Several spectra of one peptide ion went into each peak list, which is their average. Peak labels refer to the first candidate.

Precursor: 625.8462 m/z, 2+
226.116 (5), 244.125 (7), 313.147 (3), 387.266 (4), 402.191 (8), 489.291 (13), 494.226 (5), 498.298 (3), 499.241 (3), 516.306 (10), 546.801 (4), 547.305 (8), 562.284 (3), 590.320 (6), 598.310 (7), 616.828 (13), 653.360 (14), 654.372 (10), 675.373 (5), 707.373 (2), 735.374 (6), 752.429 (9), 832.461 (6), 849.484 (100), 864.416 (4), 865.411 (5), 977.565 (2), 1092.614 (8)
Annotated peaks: 387.266 is y3 +VIR; 516.306 is y4 +E; 653.360 is y5 +H; 752.429 is y6 +V; 849.484 is y7 +P; 977.565 is y8 +K; 489.291 is y8^2+; 1092.614 is y9 +D; 546.801 is y9^2+; 590.320 is y10^2+ +S; 402.191 is b4; 499.241 is b5 +P; 598.310 is b6 +V; 735.374 is b7 +H; 864.416 is b8 +E; 498.298 is y4-H2O; 832.461 is y7-NH3; 707.373 is a7; 616.828 is precursor-H2O^2+; 244.125 is DK internal; 562.284 is PVHEV internal; 675.373 is PVHEVI internal; 654.372 is y5 iso1
Assignment: ASDKPVHEVIR, confident
Molecular formula: C54H91N17O17
Calculated mass: 1249.6779 Da
Cleavages seen: 8 of 10
Stretches of unproven order: V9-R11

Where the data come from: This one is from Zea mays. The fragmentation method was CID.